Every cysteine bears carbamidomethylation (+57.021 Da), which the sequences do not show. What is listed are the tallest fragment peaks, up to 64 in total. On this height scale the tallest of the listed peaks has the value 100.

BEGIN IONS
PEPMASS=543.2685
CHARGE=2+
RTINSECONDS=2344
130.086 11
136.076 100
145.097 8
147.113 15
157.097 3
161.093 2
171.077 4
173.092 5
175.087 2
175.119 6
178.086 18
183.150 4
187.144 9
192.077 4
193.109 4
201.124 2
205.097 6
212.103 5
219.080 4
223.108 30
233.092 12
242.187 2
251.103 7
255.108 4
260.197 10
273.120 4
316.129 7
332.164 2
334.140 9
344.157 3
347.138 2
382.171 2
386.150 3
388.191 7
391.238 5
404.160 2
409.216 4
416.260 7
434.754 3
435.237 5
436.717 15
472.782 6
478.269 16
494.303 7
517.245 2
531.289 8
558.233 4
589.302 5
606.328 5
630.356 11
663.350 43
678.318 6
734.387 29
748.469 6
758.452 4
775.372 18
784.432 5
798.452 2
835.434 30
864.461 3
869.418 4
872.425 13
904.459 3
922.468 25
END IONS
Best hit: YSTAGQSMLK (99%)
Elemental formula: C46H76N12O16S
Calculated monoisotopic mass: 1084.5223 Da
Error: +0.1 ppm
Cleavages seen: 9 of 9
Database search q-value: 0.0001
Protein match: Amidophosphoribosyltransferase (KK1_021907, A0A151TMQ6)
Protein positions: 138-147
Organism: Cajanus cajan
Peaks accounted for: y1 = 147.11 | y2 = 260.20 | y3 = 391.24 | y4 = 478.27 | y5 = 606.33 | y6 = 663.35 | y7 = 734.39 | y8 = 835.43 | y9 = 922.47 | b2 = 251.10 | y1-NH3 = 130.09 | y2-H2O = 242.19 | y5-NH3 = 589.30 | y8-H2O^2 = 409.22 | y9-H2O = 904.46 | b2-H2O = 233.09 | b3-H2O = 334.14 | a2 = 223.11 | TA-CO internal = 145.10 | TA internal = 173.09 | SM internal = 219.08 | GQS-H2O internal = 255.11 | GQS internal = 273.12 | SML internal = 332.16 | AGQS internal = 344.16 | QSM internal = 347.14 | GQSM internal = 404.16 | Imm-Y = 136.08

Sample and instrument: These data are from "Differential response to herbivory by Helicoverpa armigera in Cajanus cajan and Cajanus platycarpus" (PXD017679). Organism: Cajanus cajan. Leaf protein extraction, FASP digestion with trypsin, C18 stage-tip cleanup, LC-MS/MS on Q Exactive HF. Sample details: material: leaf. For digestion, trypsin was used. MS instrument: Q Exactive HF.